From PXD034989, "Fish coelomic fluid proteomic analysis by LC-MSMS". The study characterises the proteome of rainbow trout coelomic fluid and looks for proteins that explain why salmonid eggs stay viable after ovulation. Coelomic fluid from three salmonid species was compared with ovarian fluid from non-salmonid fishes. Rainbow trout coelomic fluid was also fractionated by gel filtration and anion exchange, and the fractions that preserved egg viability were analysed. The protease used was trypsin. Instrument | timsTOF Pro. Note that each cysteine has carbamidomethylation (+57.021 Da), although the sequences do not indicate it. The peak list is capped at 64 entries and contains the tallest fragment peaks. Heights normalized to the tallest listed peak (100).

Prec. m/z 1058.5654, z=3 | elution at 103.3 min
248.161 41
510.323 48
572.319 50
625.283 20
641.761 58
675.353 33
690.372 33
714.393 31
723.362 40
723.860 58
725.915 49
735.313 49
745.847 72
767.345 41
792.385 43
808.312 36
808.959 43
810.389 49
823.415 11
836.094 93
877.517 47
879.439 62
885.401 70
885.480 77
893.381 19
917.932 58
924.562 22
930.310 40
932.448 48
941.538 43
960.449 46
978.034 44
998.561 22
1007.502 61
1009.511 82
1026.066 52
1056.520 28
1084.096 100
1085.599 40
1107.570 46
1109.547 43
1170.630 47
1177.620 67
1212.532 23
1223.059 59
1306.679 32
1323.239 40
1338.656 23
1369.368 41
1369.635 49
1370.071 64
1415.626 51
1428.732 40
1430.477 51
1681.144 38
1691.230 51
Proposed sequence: STIDNPTVIDFELLPLVSLVQGFPCAVTK
Posterior probability: 60%
Not ruled out: none
Observed mass: 3172.674 Da
Interpreted peaks:
248.161 41 y2
510.323 48 unknown
572.319 50 unknown
625.283 20 unknown
641.761 58 unknown
675.353 33 y6
690.372 33 unknown
714.393 31 unknown
723.362 40 unknown
723.860 58 unknown
725.915 49 unknown
735.313 49 unknown
745.847 72 unknown
767.345 41 unknown
792.385 43 unknown
808.312 36 unknown
808.959 43 unknown
810.389 49 b8-H2O
823.415 11 unknown
836.094 93 unknown
877.517 47 unknown
879.439 62 y8
885.401 70 unknown
885.480 77 unknown
893.381 19 unknown
917.932 58 unknown
924.562 22 unknown
930.310 40 unknown
932.448 48 unknown
941.538 43 unknown
960.449 46 unknown
978.034 44 unknown
998.561 22 unknown
1007.502 61 y9
1009.511 82 unknown
1026.066 52 unknown
1056.520 28 b10
1084.096 100 unknown
1085.599 40 unknown
1107.570 46 unknown
1109.547 43 unknown
1170.630 47 unknown
1177.620 67 unknown
1212.532 23 unknown
1223.059 59 unknown
1306.679 32 y12
1323.239 40 unknown
1338.656 23 unknown
1369.368 41 unknown
1369.635 49 unknown
1370.071 64 unknown
1415.626 51 unknown
1428.732 40 unknown
1430.477 51 unknown
1681.144 38 unknown
1691.230 51 unknown